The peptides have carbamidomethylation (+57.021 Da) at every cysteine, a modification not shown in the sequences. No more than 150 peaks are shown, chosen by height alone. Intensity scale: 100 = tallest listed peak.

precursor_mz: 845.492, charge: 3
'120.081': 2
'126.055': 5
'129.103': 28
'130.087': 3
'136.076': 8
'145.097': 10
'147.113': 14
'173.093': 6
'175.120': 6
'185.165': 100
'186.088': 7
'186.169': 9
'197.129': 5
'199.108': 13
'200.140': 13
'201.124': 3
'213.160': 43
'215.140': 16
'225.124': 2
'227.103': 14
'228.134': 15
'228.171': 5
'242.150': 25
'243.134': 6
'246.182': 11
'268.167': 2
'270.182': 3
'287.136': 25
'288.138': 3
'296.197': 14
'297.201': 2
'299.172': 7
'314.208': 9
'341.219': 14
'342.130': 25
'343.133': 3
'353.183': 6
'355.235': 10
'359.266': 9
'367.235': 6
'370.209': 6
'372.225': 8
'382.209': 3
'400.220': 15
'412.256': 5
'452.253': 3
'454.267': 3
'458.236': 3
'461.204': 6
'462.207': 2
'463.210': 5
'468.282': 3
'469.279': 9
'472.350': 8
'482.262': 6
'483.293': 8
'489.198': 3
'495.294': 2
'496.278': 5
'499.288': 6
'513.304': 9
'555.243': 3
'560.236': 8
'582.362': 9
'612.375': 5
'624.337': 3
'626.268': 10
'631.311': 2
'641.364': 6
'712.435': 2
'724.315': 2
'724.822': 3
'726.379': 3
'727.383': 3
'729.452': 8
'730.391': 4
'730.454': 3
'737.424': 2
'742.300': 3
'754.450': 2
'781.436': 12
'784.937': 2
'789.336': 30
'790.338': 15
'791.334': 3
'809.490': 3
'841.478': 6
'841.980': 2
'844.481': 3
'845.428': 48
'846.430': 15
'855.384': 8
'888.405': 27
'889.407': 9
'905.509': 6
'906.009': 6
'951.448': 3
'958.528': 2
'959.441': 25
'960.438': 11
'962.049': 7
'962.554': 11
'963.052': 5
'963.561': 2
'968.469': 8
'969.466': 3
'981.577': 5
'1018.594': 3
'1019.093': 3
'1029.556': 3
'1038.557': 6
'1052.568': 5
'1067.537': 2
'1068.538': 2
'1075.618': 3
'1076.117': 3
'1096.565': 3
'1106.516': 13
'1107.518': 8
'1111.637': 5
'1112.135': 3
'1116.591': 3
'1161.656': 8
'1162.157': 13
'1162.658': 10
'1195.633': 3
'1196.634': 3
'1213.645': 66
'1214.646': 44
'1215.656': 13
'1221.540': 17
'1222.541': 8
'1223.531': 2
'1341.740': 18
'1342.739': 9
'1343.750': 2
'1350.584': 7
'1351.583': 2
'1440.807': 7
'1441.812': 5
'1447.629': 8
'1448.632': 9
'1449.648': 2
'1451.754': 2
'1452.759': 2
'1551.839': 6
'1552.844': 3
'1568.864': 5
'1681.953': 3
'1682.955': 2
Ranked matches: {"VITANILQLQVKPSANDQELLVK": "very strong"}
Monoisotopic mass: 2533.4479 Da | Share of listed intensity explained: 51% | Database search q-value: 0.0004 | Source protein: BPI fold-containing family B member 1 (BPIFB1, Q8TDL5) | Protein positions: 89-111 | Species: Homo sapiens | Residues whose order the peaks leave open: V1-I2, N16-D17, Q18-E19
Interpreted peaks: a2 (185.165) | y11 (1213.645) | y11 isotope (1214.646) | b2 (213.160) | y1-H2O (129.103) | int(TAN) (287.136) | y12 (1341.740) | int(ITAN) (400.220) | b3-H2O (296.197) | y1 (147.113) | int(NIL) (341.219) | y21²⁺ isotope (1162.157) | y11 2nd isotope (1215.656) | y17²⁺ isotope (962.554) | y2 (246.182) | y21²⁺ 2nd isotope (1162.658) | int(ILQ) (355.235) | b3 (314.208) | y3 (359.266) | y12 isotope (1342.739) | int(NILQ) (469.279) | a2 isotope (186.169) | y6 (729.452) | y21²⁺ (1161.656) | int(LQLQ) (483.293) | y4 (472.350) | y17²⁺ (962.049) | y13 (1440.807) | int(ANI) (299.172) | b5-NH3 (482.262) | y15²⁺ (841.478) | y16²⁺ (905.509) | int(QLQ) (370.209) | y14-NH3 (1551.839) | y16²⁺ isotope (906.009) | b5 (499.288) | b4-H2O (367.235) | y17²⁺ 2nd isotope (963.052) | int(ANIL) (412.256) | y14 (1568.864) | y13 isotope (1441.812) | y2-H2O (228.171) | b6 (612.375) | y10 (1116.591) | y19²⁺ isotope (1076.117) | y15 (1681.953) | y19²⁺ (1075.618) | y18²⁺ (1018.594) | y11-H2O (1195.633) | y9 (1029.556) | y1-NH3 (130.087) | y11-H2O isotope (1196.634) | y14-NH3 isotope (1552.844) | y18²⁺ isotope (1019.093) | int(TAN) isotope (288.138) | y6 isotope (730.454) | y14²⁺ (784.937) | y15 isotope (1682.955) | y17²⁺ 3rd isotope (963.561) | y15²⁺ isotope (841.980) | y8 (958.528) | y12 2nd isotope (1343.750) | b3-H2O isotope (297.201)

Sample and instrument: Biological source: Homo sapiens. The digest was prepared with trypsin. The instrument was Q Exactive HF.